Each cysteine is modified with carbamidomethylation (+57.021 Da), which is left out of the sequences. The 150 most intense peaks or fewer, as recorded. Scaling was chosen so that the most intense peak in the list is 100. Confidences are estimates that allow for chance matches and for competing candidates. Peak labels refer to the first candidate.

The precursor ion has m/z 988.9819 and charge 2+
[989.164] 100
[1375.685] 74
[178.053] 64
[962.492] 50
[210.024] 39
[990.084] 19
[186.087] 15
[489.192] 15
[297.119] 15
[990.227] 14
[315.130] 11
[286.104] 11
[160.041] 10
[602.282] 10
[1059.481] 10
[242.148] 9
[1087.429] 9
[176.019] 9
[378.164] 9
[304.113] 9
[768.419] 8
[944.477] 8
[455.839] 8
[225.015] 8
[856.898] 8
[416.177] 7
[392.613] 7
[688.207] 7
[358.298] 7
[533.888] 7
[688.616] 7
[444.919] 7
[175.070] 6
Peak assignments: {"175.070": "b2", "286.104": "b3-H2O", "297.119": "int. EGQ-H2O", "304.113": "b3", "315.130": "int. EGQ", "489.192": "b5", "602.282": "b6", "944.477": "y9-H2O", "962.492": "y9", "1375.685": "y13"}
Ranked matches:
1. SSEGQLPSTQPSQAFDVAK (90%)
Mods: none
Monoisotopic mass: 1975.9487 Da
Precursor error: +0.3 ppm
Intensity explained: 35%
Protein's organism: Mus musculus

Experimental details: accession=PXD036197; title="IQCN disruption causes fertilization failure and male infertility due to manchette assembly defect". Origin (species): Mus musculus. Recorded for this sample: strain: C57BL/6J; material: testis; time: 8 weeks of age; extract: calmodulin immunoprecipitation eluate. Protease: trypsin. MS/MS acquired on Q Exactive HF. Fragment peaks have been charge-reduced to 1+ wherever their charge could be determined.